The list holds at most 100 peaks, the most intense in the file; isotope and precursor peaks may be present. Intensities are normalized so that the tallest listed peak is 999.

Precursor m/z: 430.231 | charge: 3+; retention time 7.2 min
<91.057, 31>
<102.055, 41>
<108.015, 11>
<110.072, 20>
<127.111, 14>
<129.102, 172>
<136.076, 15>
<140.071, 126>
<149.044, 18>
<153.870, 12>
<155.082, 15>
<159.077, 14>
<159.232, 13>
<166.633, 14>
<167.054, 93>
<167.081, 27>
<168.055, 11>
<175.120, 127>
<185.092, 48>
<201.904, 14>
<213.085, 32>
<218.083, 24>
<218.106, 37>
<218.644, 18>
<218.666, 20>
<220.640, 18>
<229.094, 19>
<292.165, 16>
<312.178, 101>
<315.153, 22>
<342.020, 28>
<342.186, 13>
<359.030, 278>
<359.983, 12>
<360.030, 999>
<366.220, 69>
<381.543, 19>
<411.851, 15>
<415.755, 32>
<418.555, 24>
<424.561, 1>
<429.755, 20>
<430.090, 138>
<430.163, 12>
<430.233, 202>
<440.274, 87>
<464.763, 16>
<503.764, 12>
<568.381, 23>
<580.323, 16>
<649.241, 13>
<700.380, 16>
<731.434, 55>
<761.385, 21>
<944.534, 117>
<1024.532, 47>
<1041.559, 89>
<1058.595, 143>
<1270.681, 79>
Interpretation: ETNNVYKKHR (99%)
Matched intensity: 28% | Bonds covered: 7 of 9 | Source protein: Serine-protein kinase ATM (ATM, Q13315) | Protein's organism: Homo sapiens | Measured neutral mass: 1287.671 Da | Order not shown by the fragments: Y6-K7
Fragment assignments: 175.120: y1, 312.178: y2, 440.274: y3, 220.640: y3 2+, 731.434: y5, 366.220: y5 2+, 415.755: y6 2+, 1058.595: y8, 580.323: y9 2+, 1041.559: y8-NH3, 213.085: b2-H2O, 102.055: a1, 430.233: p 3+, 110.072: imm(H), 136.076: imm(Y)

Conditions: The sample under study is from Homo sapiens. Experimental condition: extract: MHC class I immunoprecipitated peptides. Enzyme: none (no digestion step). Instrument used: orbitrap.